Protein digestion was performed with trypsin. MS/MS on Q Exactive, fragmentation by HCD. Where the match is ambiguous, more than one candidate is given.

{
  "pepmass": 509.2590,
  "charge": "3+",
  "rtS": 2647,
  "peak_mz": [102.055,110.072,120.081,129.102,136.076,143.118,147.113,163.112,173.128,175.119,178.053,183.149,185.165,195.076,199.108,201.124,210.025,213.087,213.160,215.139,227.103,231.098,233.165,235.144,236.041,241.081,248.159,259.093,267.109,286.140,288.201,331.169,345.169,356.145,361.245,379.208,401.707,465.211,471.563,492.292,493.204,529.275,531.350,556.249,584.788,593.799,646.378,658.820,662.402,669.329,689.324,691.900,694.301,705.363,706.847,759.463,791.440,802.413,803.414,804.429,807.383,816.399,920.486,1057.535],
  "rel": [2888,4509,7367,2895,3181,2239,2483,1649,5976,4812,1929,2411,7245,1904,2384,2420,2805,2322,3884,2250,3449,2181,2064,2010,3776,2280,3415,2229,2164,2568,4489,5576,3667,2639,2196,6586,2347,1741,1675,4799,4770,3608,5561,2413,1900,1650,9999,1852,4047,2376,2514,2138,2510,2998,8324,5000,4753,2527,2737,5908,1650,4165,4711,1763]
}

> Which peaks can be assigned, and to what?
175.119 (y1 +R), 379.208 (y3 +GF), 492.292 (y4 +L), 662.402 (y6 +GL), 791.440 (y7 +E), 920.486 (y8 +E), 1057.535 (y9 +H), 529.275 (y9(2+)), 593.799 (y10(2+) +E), 706.847 (y12(2+) +PE), 471.563 (y12(3+)), 584.788 (y10-H2O(2+)), 183.149 (a2), 356.145 (internal-PEE), 493.204 (internal-PEEH), 102.055 (imm(E)), 110.072 (imm(H)), 120.081 (imm(F))

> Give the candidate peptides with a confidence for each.
IPEEHEEGLLGFR
Match confidence: 99%
Not ruled out: none found